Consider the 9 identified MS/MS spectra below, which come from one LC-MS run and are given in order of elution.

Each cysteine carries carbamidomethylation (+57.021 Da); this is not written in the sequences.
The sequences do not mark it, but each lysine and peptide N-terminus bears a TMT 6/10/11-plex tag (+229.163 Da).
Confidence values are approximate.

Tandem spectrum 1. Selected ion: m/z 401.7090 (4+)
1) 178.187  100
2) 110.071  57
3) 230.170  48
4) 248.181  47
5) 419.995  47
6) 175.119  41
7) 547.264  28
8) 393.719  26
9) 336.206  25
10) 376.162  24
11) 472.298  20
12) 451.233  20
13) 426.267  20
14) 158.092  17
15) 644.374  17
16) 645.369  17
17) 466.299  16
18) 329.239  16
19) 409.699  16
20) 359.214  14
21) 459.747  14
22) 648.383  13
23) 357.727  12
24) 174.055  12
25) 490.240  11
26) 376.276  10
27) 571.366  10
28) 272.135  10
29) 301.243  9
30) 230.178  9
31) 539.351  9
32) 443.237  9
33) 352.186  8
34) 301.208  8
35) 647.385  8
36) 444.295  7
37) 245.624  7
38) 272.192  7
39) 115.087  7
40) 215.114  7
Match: RGLDDDRGPW[Dioxidation]R
Assignment confidence: 0.90
Other contenders: nothing close
Calculated monoisotopic mass: 1602.8066 Da; Matched intensity: 37%; Source protein: Eukaryotic translation initiation factor 3 subunit A (EIF3A, Q14152); Protein positions: 1111-1121
Identified fragments:
158.092: y_1-NH3
175.119: y_1
230.170: tag ion
245.624: y_3^2
336.206: b_4^2
352.186: y_5^2
376.162: y_2-NH3
393.719: b_5^2
409.699: y_6^2
426.267: b_2-NH3
451.233: b_6^2
490.240: y_3
539.351: b_3-NH3
547.264: y_4

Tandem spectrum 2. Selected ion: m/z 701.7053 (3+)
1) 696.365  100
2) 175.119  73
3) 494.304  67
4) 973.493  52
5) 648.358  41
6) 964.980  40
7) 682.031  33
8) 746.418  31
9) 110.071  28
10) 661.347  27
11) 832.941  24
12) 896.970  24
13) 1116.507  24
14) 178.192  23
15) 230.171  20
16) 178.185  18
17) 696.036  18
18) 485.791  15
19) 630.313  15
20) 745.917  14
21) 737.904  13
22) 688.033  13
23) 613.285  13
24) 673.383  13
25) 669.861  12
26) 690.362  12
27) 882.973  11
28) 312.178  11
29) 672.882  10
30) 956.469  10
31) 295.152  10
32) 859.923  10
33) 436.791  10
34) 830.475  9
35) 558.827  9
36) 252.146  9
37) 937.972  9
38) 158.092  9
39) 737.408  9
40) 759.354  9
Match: RKEDEVEEW[Trp->Kynurenin]QHR
Assignment confidence: 0.90
Other contenders: nothing close
Calculated monoisotopic mass: 2102.0911 Da; Matched intensity: 42%; Source protein: Ezrin (EZR, P15311); Protein positions: 437-448
Identified fragments:
110.071: immonium H
158.092: y_1-NH3
175.119: y_1
230.171: tag ion
295.152: y_2-NH3
312.178: y_2
436.791: b_3^2
485.791: b_4-NH3^2
494.304: b_4^2
558.827: b_5^2
613.285: y_4-NH3
630.313: y_4
672.882: b_7^2
673.383: b_7^2 isotope
696.036: prec-NH3^3
737.408: b_8^2
737.904: b_8^2 isotope
759.354: y_5
1116.507: y_8

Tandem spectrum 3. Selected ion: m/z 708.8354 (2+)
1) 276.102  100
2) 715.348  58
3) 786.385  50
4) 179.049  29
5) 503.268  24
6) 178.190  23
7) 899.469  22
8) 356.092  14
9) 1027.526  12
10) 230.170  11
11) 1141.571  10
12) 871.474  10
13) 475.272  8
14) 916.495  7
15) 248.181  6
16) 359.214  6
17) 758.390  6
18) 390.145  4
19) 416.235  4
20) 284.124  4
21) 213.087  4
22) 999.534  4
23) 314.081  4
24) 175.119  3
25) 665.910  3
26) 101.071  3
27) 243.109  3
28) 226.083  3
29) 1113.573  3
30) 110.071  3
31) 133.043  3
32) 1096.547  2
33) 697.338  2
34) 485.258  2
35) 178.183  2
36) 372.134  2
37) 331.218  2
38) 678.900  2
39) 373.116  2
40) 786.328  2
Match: EGSPDALQNPC
Assignment confidence: 0.99
Other contenders: nothing close
Calculated monoisotopic mass: 1415.6554 Da; Matched intensity: 84%; Source protein: Nidogen-1 (NID1, P14543); Protein positions: 662-672
Identified fragments:
101.071: immonium Q
133.043: immonium C(cam)
179.049: y_1
213.087: int PD
230.170: tag ion
243.109: int QN
276.102: y_2
284.124: int PDA
331.218: a_1
359.214: b_1
372.134: y_3-H2O
373.116: y_3-NH3
390.145: y_3
416.235: b_2
475.272: a_3
485.258: b_3-H2O
503.268: b_3
697.338: b_5-H2O
715.348: b_5
758.390: a_6
786.385: b_6
871.474: a_7
899.469: b_7
999.534: a_8
1027.526: b_8
1113.573: a_9
1141.571: b_9

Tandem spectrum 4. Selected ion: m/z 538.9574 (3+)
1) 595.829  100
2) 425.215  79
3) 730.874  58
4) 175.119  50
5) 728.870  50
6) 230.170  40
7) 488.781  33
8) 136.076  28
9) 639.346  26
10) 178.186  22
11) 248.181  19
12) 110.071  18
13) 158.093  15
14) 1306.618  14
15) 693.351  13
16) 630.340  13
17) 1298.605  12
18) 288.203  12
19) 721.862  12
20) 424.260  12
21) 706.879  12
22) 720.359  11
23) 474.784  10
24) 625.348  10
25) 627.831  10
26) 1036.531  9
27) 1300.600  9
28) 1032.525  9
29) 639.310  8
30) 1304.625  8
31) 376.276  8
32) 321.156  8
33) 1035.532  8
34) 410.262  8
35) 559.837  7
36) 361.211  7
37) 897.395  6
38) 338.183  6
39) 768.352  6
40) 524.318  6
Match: MKEEVDSYR
Assignment confidence: 0.99
Other contenders: nothing close
Calculated monoisotopic mass: 1613.8489 Da; Matched intensity: 57%; Source protein: Acetyl-CoA carboxylase 2 (ACACB, O00763); Protein positions: 870-878
Identified fragments:
136.076: immonium Y
158.093: y_1-NH3
175.119: y_1
230.170: tag ion
321.156: y_2-NH3
338.183: y_2
361.211: b_1
424.260: b_3^2
425.215: y_3
488.781: b_4^2
595.829: b_6^2
627.831: y_8^2
630.340: b_7-H2O^2
639.310: y_5
639.346: b_7^2
768.352: y_6
897.395: y_7

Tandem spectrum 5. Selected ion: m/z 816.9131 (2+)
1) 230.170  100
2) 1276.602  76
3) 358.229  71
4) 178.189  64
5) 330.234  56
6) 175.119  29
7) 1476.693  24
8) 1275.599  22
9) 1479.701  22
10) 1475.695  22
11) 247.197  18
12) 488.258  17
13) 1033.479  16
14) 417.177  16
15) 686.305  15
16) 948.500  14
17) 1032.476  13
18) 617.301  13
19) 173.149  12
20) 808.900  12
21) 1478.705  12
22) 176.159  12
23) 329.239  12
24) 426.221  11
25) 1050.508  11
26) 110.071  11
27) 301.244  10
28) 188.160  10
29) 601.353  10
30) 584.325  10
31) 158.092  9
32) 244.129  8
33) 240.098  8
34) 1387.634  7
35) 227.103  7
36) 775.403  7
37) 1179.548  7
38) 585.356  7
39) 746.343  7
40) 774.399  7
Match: QPEW[Trp->Kynurenin]LEEQQGR
Assignment confidence: 0.90
Other contenders: nothing close
Calculated monoisotopic mass: 1631.8106 Da; Matched intensity: 47%; Source protein: Nuclear mitotic apparatus protein 1 (NUMA1, Q14980); Protein positions: 948-958
Identified fragments:
158.092: y_1-NH3
175.119: y_1
230.170: tag ion
330.234: a_1
358.229: b_1
417.177: int PEW[Trp->Kynurenin]
488.258: y_4
584.325: b_3
617.301: y_5
746.343: y_6
774.399: b_4
1032.476: y_8-NH3
1033.479: y_8-NH3 isotope
1275.599: y_10

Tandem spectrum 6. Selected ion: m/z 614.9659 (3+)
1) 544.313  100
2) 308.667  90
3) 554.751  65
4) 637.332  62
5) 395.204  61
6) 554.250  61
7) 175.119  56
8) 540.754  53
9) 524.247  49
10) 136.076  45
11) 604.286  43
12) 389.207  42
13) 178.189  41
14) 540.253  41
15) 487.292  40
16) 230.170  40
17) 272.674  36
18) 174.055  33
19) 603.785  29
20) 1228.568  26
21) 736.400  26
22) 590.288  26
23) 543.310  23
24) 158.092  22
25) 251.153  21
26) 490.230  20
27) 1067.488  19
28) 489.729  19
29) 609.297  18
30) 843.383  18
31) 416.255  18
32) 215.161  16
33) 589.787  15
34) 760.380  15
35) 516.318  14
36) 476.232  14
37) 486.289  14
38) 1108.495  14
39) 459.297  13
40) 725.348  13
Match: RDDGSW[Dioxidation]EVIEGYR
Assignment confidence: 0.90
Other contenders: nothing close
Calculated monoisotopic mass: 1841.8747 Da; Matched intensity: 54%
Identified fragments:
136.076: immonium Y
158.092: y_1-NH3
175.119: y_1
230.170: tag ion
251.153: b_2^2
308.667: b_3^2
395.204: y_3
489.729: b_6^2
490.230: b_6^2 isotope
524.247: y_4
554.250: b_7^2
554.751: b_7^2 isotope
603.785: b_8^2
604.286: b_8^2 isotope
609.297: prec-NH3^3
637.332: y_5
736.400: y_6
760.380: b_5

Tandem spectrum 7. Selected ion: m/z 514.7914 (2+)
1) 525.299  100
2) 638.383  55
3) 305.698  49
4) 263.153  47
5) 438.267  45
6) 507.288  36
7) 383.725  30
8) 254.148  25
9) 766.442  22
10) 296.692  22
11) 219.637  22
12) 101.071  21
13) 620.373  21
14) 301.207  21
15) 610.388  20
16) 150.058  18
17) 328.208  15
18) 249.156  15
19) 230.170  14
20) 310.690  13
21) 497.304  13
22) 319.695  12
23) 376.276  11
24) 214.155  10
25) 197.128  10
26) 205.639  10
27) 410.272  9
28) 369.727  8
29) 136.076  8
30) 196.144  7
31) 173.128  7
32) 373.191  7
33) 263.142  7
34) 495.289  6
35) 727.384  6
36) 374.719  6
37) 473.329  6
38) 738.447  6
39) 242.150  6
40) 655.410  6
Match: AHSIQIM
Assignment confidence: 0.99
Other contenders: nothing close
Calculated monoisotopic mass: 1027.5687 Da; Matched intensity: 64%; Source protein: Large ribosomal subunit protein eL20 (RPL18A, Q02543); Protein positions: 121-127
Identified fragments:
101.071: immonium Q
150.058: y_1
214.155: int IQ-CO
230.170: tag ion
242.150: int IQ
263.142: y_2
301.207: b_1
310.690: b_4-H2O^2
319.695: b_4^2
373.191: y_3-H2O
374.719: b_5-H2O^2
383.725: b_5^2
410.272: a_2
438.267: b_2
497.304: a_3
507.288: b_3-H2O
525.299: b_3
610.388: a_4
620.373: b_4-H2O
638.383: b_4
738.447: a_5
766.442: b_5

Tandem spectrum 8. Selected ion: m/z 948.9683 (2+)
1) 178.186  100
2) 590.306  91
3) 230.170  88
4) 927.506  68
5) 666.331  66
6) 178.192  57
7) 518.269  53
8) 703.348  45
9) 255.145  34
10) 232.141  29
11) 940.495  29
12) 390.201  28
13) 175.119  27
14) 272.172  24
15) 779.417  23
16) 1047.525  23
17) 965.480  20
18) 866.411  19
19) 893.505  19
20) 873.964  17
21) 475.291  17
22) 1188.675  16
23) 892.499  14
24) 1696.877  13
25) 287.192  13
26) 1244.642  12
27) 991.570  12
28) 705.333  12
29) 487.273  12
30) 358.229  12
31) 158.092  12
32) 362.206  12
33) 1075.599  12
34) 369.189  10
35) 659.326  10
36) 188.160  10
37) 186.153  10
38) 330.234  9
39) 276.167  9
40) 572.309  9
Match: QETDYVLNN[Deamidated]GFNPR
Assignment confidence: 0.99
Other contenders: nothing close
Calculated monoisotopic mass: 1895.9216 Da; Matched intensity: 38%; Source protein: 1-phosphatidylinositol 4,5-bisphosphate phosphodiesterase delta-3 (PLCD3, Q8N3E9); Protein positions: 702-715
Identified fragments:
158.092: y_1-NH3
175.119: y_1
230.170: tag ion
255.145: y_2-NH3
272.172: y_2
330.234: a_1
358.229: b_1
369.189: y_3-NH3
487.273: b_2
590.306: y_5
703.348: b_4
705.333: y_6
866.411: b_5
965.480: b_6

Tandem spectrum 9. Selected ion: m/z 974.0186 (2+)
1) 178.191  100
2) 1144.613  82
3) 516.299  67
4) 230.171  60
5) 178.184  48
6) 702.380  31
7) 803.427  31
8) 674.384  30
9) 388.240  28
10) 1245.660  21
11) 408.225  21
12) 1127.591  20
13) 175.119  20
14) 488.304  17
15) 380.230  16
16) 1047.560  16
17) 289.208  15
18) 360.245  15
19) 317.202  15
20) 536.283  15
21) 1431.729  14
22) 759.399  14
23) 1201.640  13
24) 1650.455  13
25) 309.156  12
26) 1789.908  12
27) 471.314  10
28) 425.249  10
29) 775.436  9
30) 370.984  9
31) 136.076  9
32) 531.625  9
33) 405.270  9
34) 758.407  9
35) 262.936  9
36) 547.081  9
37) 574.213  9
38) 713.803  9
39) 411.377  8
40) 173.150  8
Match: SAQWTPPNVQLTGYR
Assignment confidence: 0.99
Other contenders: nothing close
Calculated monoisotopic mass: 1946.0213 Da; Matched intensity: 63%; Source protein: Fibronectin (FN1, P02751); Protein positions: 1830-1844
Identified fragments:
136.076: immonium Y
175.119: y_1
230.171: tag ion
289.208: a_1
309.156: int PPN
317.202: b_1
360.245: a_2
388.240: b_2
408.225: int PPNV
488.304: a_3
516.299: b_3
536.283: int PPNVQ
674.384: a_4
702.380: b_4
775.436: a_5
803.427: b_5
1047.560: y_9
1127.591: y_10-NH3
1144.613: y_10
1245.660: y_11
1431.729: y_12

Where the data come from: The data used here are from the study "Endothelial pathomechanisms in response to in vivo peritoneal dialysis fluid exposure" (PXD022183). Sample species: Homo sapiens. The protein sample was treated with trypsin for digestion. MS/MS on Q Exactive, fragmentation by HCD.